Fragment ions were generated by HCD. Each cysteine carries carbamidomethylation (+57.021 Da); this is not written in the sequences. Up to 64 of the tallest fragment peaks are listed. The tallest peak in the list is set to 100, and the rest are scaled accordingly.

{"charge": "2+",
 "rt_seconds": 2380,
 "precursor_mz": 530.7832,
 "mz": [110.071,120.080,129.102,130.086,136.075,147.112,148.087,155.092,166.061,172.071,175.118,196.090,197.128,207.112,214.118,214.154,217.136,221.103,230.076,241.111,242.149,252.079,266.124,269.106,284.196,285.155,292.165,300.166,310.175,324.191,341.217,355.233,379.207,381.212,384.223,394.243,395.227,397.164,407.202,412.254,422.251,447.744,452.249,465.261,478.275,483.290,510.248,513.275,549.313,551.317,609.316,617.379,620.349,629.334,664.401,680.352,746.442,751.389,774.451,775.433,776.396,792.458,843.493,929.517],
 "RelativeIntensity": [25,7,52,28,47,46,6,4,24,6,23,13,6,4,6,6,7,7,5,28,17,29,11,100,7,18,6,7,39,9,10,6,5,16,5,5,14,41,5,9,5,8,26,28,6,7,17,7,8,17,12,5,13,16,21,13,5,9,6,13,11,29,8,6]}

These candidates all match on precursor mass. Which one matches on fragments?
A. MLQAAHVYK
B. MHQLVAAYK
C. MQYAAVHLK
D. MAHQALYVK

The answer is B.

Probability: 99%
Labelled peaks: 110.071 (immonium H), 129.102 (y1-H2O), 130.086 (y1-NH3), 136.075 (immonium Y), 147.112 (y1), 214.154 (QL-CO internal), 241.111 (a2), 242.149 (QL internal), 266.124 (HQ internal), 269.106 (b2), 284.196 (LVA internal), 292.165 (y2-H2O), 310.175 (y2), 324.191 (y6-NH3++), 341.217 (QLV internal), 355.233 (LVAA internal), 379.207 (HQL internal), 381.212 (y3), 397.164 (b3), 412.254 (QLVA internal), 452.249 (y4), 465.261 (y8++), 478.275 (HQLV internal), 510.248 (b4), 551.317 (y5), 609.316 (b5), 664.401 (y6), 680.352 (b6), 751.389 (b7), 775.433 (y7-NH3), 792.458 (y7), 929.517 (y8)